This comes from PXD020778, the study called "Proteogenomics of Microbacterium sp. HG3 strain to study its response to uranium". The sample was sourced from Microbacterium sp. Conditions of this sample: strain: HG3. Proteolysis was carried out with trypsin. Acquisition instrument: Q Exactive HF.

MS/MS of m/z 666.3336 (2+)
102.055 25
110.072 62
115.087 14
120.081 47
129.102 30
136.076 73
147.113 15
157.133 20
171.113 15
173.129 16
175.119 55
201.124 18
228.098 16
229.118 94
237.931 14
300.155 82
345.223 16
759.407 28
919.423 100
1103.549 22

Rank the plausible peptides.
1) IDALC(cam)ADLDAVR (prob. 99%)

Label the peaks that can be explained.
919.42 y8, 229.12 b2, 300.16 b3, 175.12 y1, 1103.55 y10, 201.12 a2, 345.22 y3, 171.11 AV internal

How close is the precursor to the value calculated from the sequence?
Error -1.8 ppm vs. calculated m/z 666.3348.

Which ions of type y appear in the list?
y1, y3, y8 and y10.